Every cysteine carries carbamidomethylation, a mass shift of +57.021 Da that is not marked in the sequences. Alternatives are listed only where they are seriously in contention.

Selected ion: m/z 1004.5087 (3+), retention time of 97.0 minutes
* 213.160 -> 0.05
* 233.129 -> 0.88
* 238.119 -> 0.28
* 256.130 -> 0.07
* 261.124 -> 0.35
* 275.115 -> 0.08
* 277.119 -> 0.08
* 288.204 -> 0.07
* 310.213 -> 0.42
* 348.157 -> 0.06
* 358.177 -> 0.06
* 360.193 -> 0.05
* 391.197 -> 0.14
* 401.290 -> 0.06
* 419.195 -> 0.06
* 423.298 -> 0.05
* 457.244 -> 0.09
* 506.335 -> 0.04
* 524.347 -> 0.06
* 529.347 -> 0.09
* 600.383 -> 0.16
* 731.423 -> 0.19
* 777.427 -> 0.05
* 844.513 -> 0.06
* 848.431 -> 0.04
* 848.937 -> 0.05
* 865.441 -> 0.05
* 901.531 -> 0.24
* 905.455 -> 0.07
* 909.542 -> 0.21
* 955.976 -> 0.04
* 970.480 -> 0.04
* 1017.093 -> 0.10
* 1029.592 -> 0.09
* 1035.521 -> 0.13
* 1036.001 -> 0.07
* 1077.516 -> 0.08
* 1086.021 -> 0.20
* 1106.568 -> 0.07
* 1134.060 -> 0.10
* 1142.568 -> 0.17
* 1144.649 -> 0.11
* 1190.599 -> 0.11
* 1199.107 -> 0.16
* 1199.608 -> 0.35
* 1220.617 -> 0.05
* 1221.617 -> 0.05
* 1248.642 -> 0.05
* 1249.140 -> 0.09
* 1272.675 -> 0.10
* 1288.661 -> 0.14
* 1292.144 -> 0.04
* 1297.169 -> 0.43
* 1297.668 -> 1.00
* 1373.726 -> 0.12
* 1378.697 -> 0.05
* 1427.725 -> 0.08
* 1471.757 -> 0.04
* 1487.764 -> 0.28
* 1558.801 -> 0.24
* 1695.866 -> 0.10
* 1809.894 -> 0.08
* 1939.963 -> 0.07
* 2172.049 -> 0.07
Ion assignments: 288.204 (y2) | 401.290 (y3) | 529.347 (y4) | 600.383 (y5) | 731.423 (y6) | 844.513 (y7) | 901.531 (y8) | 1029.592 (y9) | 1272.675 (y11) | 1373.726 (y12) | 1487.764 (y13) | 1558.801 (y14) | 1695.866 (y15) | 848.431 (y15²⁺) | 1809.894 (y16) | 905.455 (y16²⁺) | 1086.021 (y19²⁺) | 1142.568 (y20²⁺) | 1199.107 (y21²⁺) | 1248.642 (y22²⁺) | 1297.169 (y23²⁺) | 1378.697 (y24²⁺) | 256.130 (b3) | 419.195 (b4) | 1077.516 (y19-NH3²⁺) | 1134.060 (y20-NH3²⁺) | 1190.599 (y21-NH3²⁺) | 1288.661 (y23-NH3²⁺) | 238.119 (b3-H2O) | 391.197 (a4) | 213.160 (int VI) | 233.129 (int PY-CO) | 261.124 (int PY) | 310.213 (int PVI) | 348.157 (int SPY) | 358.177 (int PYP) | 360.193 (int YPV) | 423.298 (int PVII) | 457.244 (int PYPV) | 524.347 (int PVIIT) | 848.937 (y15²⁺ isotope) | 1199.608 (y21²⁺ isotope) | 1249.140 (y22²⁺ isotope) | 1297.668 (y23²⁺ isotope)
Proposed peptide: ASPYPVIITMENHANTENQGLMAQILR [0.99]
Modified residues: none | Theoretical neutral mass: 3010.5005 Da | Mass error: +1.3 ppm | Share of listed intensity explained: 84% | Bond coverage: 20 of 26 | Taxon: Chlamydomonas reinhardtii

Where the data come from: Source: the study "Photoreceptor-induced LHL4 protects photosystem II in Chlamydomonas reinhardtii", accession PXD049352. Sampled organism(s): Chlamydomonas reinhardtii. Proteins were digested with trypsin. Instrument of acquisition: Orbitrap Exploris 480.